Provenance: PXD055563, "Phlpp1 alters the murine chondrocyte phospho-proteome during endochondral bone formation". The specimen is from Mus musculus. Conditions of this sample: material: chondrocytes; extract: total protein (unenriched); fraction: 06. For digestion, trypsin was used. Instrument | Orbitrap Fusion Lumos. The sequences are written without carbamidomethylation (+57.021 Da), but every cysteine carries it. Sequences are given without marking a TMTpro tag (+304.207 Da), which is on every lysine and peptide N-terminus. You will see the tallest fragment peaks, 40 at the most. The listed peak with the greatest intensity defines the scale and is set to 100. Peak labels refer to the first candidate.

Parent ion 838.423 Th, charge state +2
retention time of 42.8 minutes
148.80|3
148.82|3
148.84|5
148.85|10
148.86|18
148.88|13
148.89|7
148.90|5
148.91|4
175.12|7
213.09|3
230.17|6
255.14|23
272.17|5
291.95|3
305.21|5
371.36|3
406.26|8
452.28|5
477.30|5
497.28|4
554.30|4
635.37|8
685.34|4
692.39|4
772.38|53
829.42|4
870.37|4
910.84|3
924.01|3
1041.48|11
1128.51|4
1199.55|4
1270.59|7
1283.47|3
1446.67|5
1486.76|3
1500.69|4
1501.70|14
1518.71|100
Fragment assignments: [(772.38, "y8"), (255.14, "y2-NH3"), (1041.48, "y11"), (406.26, "b1"), (635.37, "b4"), (1270.59, "y14"), (175.12, "y1"), (272.17, "y2"), (305.21, "tag ion"), (477.30, "b2"), (497.28, "y5"), (870.37, "y9-NH3"), (829.42, "precursor-H2O(2+)"), (554.30, "y6"), (1128.51, "y12"), (1199.55, "y13"), (685.34, "y7"), (692.39, "b5"), (213.09, "internal PD")]
Likeliest peptide: TAASGPDSMGGPAPR, confident
Modifications: only the fixed ones | Theoretical neutral mass: 1674.8320 Da | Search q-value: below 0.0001 | Organism: Mus musculus | Residues whose order the peaks leave open: P6-D7, G11-A13